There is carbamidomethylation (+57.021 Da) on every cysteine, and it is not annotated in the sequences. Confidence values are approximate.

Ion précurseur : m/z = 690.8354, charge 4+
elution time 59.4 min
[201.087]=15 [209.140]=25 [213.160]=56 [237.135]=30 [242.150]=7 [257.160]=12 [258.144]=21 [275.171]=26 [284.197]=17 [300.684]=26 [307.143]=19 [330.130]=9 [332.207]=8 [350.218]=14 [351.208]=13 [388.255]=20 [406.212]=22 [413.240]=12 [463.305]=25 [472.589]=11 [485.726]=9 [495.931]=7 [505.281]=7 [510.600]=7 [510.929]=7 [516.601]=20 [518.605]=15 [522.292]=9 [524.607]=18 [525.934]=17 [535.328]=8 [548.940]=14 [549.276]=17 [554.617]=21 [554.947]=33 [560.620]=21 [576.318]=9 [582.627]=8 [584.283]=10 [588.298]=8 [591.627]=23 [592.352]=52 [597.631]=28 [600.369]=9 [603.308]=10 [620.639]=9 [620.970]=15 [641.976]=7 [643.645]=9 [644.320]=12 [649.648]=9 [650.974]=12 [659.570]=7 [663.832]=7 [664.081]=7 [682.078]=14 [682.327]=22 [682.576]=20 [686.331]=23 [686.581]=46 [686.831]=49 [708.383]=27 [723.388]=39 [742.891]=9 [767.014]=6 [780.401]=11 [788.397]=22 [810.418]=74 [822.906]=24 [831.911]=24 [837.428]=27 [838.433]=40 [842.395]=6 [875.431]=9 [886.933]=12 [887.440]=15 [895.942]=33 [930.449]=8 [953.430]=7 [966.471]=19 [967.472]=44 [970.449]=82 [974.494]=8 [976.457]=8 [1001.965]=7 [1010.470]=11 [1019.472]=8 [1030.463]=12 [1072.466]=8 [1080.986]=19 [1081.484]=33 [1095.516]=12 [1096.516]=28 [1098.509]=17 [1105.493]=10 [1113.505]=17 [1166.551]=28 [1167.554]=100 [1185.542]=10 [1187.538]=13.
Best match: HVLIHTGERPFQCSQCSMGFIQK - almost certain, 99%
Chemical formula: C119H186N36O34S3 | Precursor error: +1.1 ppm | Bond coverage: 16 of 22 | Protein match: Zinc finger protein 281 (ZNF281, Q9Y2X9) | Protein's organism: Homo sapiens | Measured neutral mass: 2759.312 Da | Residues whose order the peaks leave open: H1-V2, G7-R9, P10-Q12, Q22-K23
Peaks accounted for: {"y2": 275.171, "y3": 388.255, "y4": 535.328, "y5": 592.352, "y6": 723.388, "y7": 810.418, "y8": 970.449, "y8²⁺": 485.726, "y9": 1098.509, "y10": 1185.542, "y17²⁺": 1030.463, "y18²⁺": 1080.986, "b2": 237.135, "b3": 350.218, "b4": 463.305, "b5": 600.369, "b5²⁺": 300.684, "b6²⁺": 351.208, "b9²⁺": 522.292, "b12²⁺": 708.383, "b12³⁺": 472.589, "b13²⁺": 788.397, "b13³⁺": 525.934, "b14²⁺": 831.911, "b14³⁺": 554.947, "b15²⁺": 895.942, "b15³⁺": 597.631, "b16³⁺": 650.974, "b17²⁺": 1019.472, "b19²⁺": 1113.505, "y2-H2O": 257.160, "y2-NH3": 258.144, "y8-NH3": 953.430, "y9-NH3": 1081.484, "y18-NH3²⁺": 1072.466, "b3-H2O": 332.207, "b14-H2O²⁺": 822.906, "b15-H2O²⁺": 886.933, "b17-H2O²⁺": 1010.470, "a2": 209.140, "p-H2O⁴⁺": 686.331, "p-NH3⁴⁺": 686.581, "internal-IQ": 242.150, "p-NH3⁴⁺+i": 686.831, "b15-H2O²⁺+i": 887.440}
Further peaks fit a co-eluting peptide: LVAEEGGFAVVCK, 2+, precursor 689.86. Ions: b2 213.160, b3 284.197, y2 307.143, y3 406.212, b4 413.240, y4 505.281, y5 576.318, y8 837.428, y9 966.471, y10 1095.516, y11 1166.551

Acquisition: Taxonomy: Homo sapiens. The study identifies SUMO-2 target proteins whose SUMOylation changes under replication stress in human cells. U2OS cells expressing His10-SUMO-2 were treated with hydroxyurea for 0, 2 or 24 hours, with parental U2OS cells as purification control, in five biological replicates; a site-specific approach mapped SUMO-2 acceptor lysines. The sample: strain: U2OS; treatment: hydroxyurea; time: 2 h; extract: His10-SUMO-2 conjugate purification (denaturing). The digesting enzyme was trypsin. MS/MS fragmentation: HCD.